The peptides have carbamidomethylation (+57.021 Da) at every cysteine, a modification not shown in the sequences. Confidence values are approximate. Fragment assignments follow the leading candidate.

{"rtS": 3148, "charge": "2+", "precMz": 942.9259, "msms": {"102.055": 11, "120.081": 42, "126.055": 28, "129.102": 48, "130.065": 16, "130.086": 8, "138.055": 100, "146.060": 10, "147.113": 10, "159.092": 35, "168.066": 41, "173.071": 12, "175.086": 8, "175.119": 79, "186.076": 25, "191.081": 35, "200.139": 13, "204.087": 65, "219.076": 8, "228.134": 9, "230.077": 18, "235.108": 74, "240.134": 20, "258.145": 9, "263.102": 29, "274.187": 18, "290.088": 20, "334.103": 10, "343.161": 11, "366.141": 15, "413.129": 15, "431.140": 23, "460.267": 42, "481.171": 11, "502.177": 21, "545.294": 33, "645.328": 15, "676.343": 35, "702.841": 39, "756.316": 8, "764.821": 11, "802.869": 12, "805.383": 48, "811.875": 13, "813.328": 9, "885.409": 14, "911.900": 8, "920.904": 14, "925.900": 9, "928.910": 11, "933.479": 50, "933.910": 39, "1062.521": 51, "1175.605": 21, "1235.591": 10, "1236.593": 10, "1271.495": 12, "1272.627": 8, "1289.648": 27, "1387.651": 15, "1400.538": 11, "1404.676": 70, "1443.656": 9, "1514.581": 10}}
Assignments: [(102.055, "E immonium"), (120.081, "F immonium"), (159.092, "W immonium"), (175.119, "y1"), (200.139, "NL-CO internal"), (228.134, "NL internal"), (230.077, "DN internal"), (235.108, "a2"), (240.134, "EK-H2O internal"), (258.145, "EK internal"), (263.102, "b2"), (274.187, "y2"), (334.103, "W[Dioxidation]D internal"), (343.161, "DNL internal"), (460.267, "y3"), (481.171, "b3"), (645.328, "y10++"), (676.343, "y5"), (702.841, "y11++"), (802.869, "y12-H2O++"), (805.383, "y6"), (811.875, "y12++"), (885.409, "y13++"), (933.479, "y7"), (933.910, "precursor-H2O++"), (1062.521, "y8"), (1175.605, "y9"), (1272.627, "y10-NH3"), (1289.648, "y10"), (1387.651, "y11-NH3"), (1404.676, "y11")]
Potential peptides: {"DFW[Dioxidation]DNLEKETDWVR": "90%"}
Elemental formula: C84H117N21O29
Calculated mass: 1883.8326 Da
Mass error: +2.5 ppm
Matched intensity: 57%
Bonds covered: 12 of 13
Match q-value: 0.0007
Taxon: Mus musculus
Precursor neutral mass: 1883.837 Da

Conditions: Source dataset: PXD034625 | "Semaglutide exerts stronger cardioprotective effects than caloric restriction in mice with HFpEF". Species of origin: Mus musculus. Aged female mice were fed a high-fat diet with angiotensin II infusion to model HFpEF, then treated with semaglutide, vehicle or pair feeding, and compared with chow controls. Left ventricle and plasma proteomes were measured. Experimental condition: material: blood plasma. Digestion protease: trypsin. Peptides were fragmented with HCD.